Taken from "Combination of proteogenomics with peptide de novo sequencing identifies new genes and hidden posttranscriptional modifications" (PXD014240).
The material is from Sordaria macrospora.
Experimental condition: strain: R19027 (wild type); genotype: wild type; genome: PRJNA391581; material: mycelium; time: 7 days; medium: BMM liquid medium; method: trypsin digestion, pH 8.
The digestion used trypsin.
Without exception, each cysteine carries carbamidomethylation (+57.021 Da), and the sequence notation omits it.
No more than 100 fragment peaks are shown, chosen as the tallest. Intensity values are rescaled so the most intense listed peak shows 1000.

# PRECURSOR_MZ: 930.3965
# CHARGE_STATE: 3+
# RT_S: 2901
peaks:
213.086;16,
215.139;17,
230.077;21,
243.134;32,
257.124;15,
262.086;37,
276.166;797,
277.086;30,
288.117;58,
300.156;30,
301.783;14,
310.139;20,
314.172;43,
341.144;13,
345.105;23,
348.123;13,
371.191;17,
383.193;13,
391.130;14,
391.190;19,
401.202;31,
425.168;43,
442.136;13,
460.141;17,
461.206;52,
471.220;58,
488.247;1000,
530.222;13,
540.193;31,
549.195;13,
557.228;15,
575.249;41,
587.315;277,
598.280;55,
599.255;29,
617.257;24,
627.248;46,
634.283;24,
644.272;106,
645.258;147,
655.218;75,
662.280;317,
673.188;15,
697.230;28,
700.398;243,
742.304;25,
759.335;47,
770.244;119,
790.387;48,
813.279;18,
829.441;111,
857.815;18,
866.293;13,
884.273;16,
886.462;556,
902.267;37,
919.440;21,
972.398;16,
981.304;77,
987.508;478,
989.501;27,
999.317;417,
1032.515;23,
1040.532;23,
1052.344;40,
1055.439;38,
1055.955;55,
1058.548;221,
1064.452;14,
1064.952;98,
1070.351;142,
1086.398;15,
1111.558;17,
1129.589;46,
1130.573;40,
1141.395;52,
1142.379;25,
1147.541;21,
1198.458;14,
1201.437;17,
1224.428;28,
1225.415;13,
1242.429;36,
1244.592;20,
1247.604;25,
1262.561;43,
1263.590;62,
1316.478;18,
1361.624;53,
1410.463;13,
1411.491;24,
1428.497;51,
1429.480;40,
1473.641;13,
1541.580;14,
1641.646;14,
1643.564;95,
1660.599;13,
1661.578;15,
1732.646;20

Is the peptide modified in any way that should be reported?
Yep: oxidation on M4.

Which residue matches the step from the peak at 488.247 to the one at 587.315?
For a gap of 99.068, the match is valine (V), with residue mass 99.068.

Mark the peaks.
276.166 = y2; 391.190 = y3; 488.247 = y4; 587.315 = y5; 700.398 = y6; 829.441 = y7; 886.462 = y8; 987.508 = y9; 1058.548 = y10; 1129.589 = y11; 1064.452 = y21++; 314.172 = b3; 461.206 = b4; 575.249 = b5; 662.280 = b6; 759.335 = b7; 1660.599 = b16; 471.220 = y4-NH3; 1040.532 = y10-H2O; 1055.439 = y21-H2O++; 598.280 = b6-CH4SO; 644.272 = b6-H2O; 645.258 = b6-NH3; 742.304 = b7-NH3; 1643.564 = b16-NH3; 634.283 = a6; 213.086 = int PD; 215.139 = int EL-CO; 230.077 = int DGG; 243.134 = int EL; 262.086 = int M(ox)N; 277.086 = int EM(ox); 288.117 = int TGE; 300.156 = int GEL; 310.139 = int PPD; 345.105 = int DDGG; 348.123 = int AEM(ox); 391.130 = int EM(ox)N; 401.202 = int TGEL; 425.168 = int PPDD; 540.193 = int PPDDD; 655.218 = int PPDDDD

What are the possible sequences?
LAEM(ox)NSPPDDDDDGGDAATGELVPDTR
Reliability: 99%

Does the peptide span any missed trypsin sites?
Zero.

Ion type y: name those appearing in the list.
y2, y3, y4, y5, y6, y7, y8, y9, y10, y11 and y21.

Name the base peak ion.
m/z 488.247 is identified as y4, representing the last 4 residues (PDTR), charge 1+.